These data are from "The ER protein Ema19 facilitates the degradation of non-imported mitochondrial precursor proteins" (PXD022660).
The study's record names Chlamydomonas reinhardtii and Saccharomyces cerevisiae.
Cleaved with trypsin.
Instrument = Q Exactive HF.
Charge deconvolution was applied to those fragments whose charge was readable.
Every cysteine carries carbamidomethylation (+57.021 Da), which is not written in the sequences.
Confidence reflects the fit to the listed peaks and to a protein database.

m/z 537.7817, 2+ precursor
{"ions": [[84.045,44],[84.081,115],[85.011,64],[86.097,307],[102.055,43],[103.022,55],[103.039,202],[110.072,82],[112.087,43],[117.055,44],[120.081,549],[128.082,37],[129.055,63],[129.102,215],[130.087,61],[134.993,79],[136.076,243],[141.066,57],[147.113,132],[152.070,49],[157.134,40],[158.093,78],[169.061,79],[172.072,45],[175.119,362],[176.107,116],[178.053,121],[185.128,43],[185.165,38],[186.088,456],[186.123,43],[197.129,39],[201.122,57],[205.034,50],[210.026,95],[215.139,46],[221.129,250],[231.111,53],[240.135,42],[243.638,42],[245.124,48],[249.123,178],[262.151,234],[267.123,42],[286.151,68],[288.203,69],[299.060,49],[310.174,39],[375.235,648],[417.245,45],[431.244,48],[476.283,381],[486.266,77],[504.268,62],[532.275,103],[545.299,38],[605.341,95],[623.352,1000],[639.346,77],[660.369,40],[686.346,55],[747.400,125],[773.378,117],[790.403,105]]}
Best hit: ANVSK(+43.01)DELR - 0.55; or (+43.01)-ANVSKDELR - 0.25
The fragments leave the site open.
Marked peaks (best match):
- E-H2O immonium, 84.045
- L/I immonium, 86.097
- E immonium, 102.055
- R-NH3 immonium, 112.087
- a2, 158.093
- b2-NH3, 169.061
- y1, 175.119
- b2, 186.088
- y2, 288.203
- y3, 417.245
- y4, 532.275
- y5-NH3, 686.346
- y6-NH3, 773.378
- y6, 790.403